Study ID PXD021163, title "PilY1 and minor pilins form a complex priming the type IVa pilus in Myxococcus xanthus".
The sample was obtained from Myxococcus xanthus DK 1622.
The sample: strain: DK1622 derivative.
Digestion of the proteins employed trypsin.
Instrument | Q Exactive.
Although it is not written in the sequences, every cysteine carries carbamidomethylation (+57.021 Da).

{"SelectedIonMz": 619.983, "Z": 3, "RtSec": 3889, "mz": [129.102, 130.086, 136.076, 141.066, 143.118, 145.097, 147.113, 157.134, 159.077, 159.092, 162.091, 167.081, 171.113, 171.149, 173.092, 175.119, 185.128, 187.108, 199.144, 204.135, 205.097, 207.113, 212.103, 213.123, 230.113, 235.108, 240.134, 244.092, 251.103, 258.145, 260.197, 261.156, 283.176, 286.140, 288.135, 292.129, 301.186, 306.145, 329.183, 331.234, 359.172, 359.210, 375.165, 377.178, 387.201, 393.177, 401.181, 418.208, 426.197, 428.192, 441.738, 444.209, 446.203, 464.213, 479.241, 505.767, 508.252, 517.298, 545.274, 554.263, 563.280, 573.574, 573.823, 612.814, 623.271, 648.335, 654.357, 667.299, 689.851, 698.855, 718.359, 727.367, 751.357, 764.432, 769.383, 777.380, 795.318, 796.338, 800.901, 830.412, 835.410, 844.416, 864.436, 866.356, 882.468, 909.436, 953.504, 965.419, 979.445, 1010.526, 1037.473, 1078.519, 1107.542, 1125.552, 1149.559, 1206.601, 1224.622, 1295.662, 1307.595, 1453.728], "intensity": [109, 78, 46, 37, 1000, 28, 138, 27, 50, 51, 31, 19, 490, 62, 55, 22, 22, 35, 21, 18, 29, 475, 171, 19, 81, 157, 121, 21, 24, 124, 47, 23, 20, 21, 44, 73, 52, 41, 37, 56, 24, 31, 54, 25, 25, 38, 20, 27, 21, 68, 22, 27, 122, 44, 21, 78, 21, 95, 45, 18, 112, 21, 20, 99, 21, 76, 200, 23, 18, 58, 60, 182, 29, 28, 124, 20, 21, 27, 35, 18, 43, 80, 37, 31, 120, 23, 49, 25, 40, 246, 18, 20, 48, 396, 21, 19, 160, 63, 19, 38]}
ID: AVSFGTAVDGALDHGEALK, very strong, 99%
Formula: C81H128N22O28 | Calculated monoisotopic mass: 1856.9268 Da | Share of listed intensity explained: 82% | Bond coverage: 16 of 18 | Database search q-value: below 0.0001 | Protein: Inner membrane protein YqiK (MXAN_3571, Q1D6G2) | Position in protein: 633-651 | Taxon: Myxococcus xanthus | Neutral mass: 1856.927 Da
Fragment matches: 129.102 is y1-H2O | 130.086 is y1-NH3 | 141.066 is internal-GT-H2O | 143.118 is a2 | 145.097 is internal-TA-CO | 147.113 is y1 | 157.134 is internal-AL-CO | 159.077 is internal-GT | 171.113 is b2 | 173.092 is internal-TA | 185.128 is internal-AL | 187.108 is internal-VS | 205.097 is internal-FG | 207.113 is internal-SF-CO | 212.103 is internal-GTA-H2O | 230.113 is internal-GTA | 235.108 is internal-SF | 240.134 is b3-H2O | 244.092 is internal-DGA | 258.145 is b3 | 260.197 is y2 | 286.140 is internal-AVD | 288.135 is internal-FGT-H2O | 292.129 is internal-SFG | 306.145 is internal-FGT | 329.183 is internal-GTAV | 331.234 is y3 | 387.201 is b4-H2O | 393.177 is internal-SFGT | 441.738 is y8++ | 505.767 is y10++ | 517.298 is y5 | 545.274 is b6-H2O | 563.280 is b6 | 612.814 is y12++ | 648.335 is y13++ | 654.357 is y6 | 689.851 is y14-H2O++ | 698.855 is y14++ | 718.359 is y15-H2O++ | 727.367 is y15++ | 769.383 is y7 | 800.901 is y16++ | 830.412 is b9-H2O | 835.410 is y17-H2O++ | 844.416 is y17++ | 882.468 is y8 | 953.504 is y9 | 1010.526 is y10 | 1107.542 is y11-H2O | 1125.552 is y11 | 1206.601 is y12-H2O | 1224.622 is y12 | 1295.662 is y13 | 1453.728 is y15